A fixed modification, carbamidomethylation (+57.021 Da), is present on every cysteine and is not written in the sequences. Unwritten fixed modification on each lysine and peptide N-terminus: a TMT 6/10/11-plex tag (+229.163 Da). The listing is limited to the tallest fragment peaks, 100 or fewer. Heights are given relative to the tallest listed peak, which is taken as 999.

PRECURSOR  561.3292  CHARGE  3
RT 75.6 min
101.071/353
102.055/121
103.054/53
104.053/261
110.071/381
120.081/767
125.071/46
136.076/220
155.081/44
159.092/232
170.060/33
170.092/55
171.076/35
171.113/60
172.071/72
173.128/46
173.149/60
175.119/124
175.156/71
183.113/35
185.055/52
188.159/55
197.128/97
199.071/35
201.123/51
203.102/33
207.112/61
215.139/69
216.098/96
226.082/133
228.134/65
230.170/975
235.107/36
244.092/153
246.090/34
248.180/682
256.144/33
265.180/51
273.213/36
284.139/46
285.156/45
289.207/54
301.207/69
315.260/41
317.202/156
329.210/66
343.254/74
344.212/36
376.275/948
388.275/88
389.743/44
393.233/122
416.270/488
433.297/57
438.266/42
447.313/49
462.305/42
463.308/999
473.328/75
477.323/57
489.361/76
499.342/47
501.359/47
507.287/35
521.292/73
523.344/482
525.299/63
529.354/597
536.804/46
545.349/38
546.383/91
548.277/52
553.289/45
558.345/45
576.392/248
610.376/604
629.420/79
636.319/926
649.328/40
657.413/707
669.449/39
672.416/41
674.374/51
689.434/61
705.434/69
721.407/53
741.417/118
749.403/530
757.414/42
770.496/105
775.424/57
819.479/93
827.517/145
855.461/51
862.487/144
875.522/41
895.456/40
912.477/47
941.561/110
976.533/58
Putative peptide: SVLQLGNMSFK (99%)
Modifications: only the fixed ones; Elemental formula: C70[13C]8H130N16[15N]2O20S; Intensity explained: 46%; Cleavages seen: 10 of 10; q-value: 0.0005; Protein match: Myosin-9 (MYH9, A0A669EBV6); Protein positions: 342-352
Fragment matches: 101.071 imm Q, 104.053 imm M, 120.081 imm F, 230.170 tag ion, 285.156 LGN internal, 289.207 a1+, 317.202 b1+, 376.275 y1+, 388.275 a2+, 416.270 b2+, 501.359 a3+, 523.344 y2+, 529.354 b3+, 610.376 y3+, 629.420 a4+, 657.413 b4+, 741.417 y4+, 770.496 b5+, 827.517 b6+, 855.461 y5+, 895.456 y6-NH3+, 912.477 y6+, 941.561 b7+

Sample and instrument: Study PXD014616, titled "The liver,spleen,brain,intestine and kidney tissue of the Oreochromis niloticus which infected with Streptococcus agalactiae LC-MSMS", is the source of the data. Material from Oreochromis niloticus niloticus was analysed. Sample details: fraction: 10. Digest: trypsin. Recorded with HCD fragmentation (instrument: Q Exactive).